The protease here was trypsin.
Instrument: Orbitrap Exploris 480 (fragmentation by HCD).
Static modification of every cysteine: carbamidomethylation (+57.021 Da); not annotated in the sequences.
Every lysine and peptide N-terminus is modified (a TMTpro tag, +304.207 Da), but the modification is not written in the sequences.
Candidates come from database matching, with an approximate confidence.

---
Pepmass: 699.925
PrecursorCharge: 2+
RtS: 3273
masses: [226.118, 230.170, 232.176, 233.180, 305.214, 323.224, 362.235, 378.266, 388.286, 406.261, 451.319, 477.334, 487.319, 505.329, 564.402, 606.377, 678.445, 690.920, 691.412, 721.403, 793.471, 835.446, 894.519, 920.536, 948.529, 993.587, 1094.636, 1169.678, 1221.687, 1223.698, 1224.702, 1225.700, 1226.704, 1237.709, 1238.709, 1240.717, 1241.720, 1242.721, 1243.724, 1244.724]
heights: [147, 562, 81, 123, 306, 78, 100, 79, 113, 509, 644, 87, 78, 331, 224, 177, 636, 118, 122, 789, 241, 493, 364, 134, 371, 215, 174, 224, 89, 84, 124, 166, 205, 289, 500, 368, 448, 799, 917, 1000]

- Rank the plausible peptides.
  * TVTN[+0.9840]NLK	secure, 99%

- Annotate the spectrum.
  tag ion 305.214, a(1) 378.266, b(1) 406.261, y(1) 451.319, a(2) 477.334, b(2)-H2O 487.319, b(2) 505.329, y(2) 564.402, b(3) 606.377, y(3) 678.445, prec-H2O++ 690.920, prec-NH3++ 691.412, b(4) 721.403, y(4) 793.471, b(5) 835.446, y(5) 894.519, a(6) 920.536, b(6) 948.529, y(6) 993.587

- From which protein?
  Tropomyosin alpha-1 chain (TPM1, P09493), residues 199 to 205.

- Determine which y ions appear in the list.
  y1, y2, y3, y4, y5 and y6.